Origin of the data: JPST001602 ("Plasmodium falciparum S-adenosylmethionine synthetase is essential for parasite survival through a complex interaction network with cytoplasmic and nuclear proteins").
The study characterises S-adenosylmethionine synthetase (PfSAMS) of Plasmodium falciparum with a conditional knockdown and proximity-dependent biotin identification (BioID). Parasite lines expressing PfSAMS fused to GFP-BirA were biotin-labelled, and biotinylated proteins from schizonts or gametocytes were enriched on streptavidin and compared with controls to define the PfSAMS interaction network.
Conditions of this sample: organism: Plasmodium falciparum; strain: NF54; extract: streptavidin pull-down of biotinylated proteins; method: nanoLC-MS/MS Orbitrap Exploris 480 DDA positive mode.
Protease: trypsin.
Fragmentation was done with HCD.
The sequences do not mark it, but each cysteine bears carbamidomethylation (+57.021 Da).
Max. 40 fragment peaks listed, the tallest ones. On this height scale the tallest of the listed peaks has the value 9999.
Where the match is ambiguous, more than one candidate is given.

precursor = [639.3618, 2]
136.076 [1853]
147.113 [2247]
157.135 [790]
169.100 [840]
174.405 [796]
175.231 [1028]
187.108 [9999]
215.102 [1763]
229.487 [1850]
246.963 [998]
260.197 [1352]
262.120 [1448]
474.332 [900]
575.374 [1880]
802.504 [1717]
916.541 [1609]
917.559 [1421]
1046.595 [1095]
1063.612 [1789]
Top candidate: DVFNNLTTLLK
Confidence: 99%
PTMs: none; Molecular formula: C58H96N14O18; Mass error: +5.0 ppm; Residues the ladder does not order: D1-V2, N5-L6, T8-L9
Fragment annotation:
147.113: y1
187.108: a2
215.102: b2
260.197: y2
262.120: int. FN
474.332: y4
575.374: y5
802.504: y7
916.541: y8
1046.595: y9-NH3
1063.612: y9